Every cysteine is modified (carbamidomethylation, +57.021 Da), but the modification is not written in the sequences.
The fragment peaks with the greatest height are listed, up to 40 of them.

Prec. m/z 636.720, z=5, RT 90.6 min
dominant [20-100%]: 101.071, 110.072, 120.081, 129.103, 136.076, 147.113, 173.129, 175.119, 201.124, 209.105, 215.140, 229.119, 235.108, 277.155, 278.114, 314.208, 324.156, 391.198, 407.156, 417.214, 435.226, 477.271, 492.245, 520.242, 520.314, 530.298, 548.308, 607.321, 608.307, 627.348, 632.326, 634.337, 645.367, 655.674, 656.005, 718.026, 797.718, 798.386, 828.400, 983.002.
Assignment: QKPDGVFQEDAPVIHQEM[Oxidation]IGGLRNNNEK
Confidence in the match: possible, 60%
Alternatives: none
Fragment assignments: 101.071 -> a1, 110.072 -> imm. H, 120.081 -> imm. F, 129.103 -> y1-H2O, 147.113 -> y1, 435.226 -> y7-H2O(2+), 492.245 -> y9-H2O(2+), 607.321 -> b6-H2O, 608.307 -> b6-NH3, 655.674 -> y17(3+), 656.005 -> y17(3+) 13C, 828.400 -> y14(2+), 983.002 -> y17(2+)

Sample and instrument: Species sampled: Homo sapiens. The sample: material: stimulated saliva; extract: LysC and trypsin digest; method: nano-LC C18 reversed phase, Q Exactive HF, top12 DDA HCD. Peptides were generated by digestion with trypsin. The peptide ions were fragmented by HCD.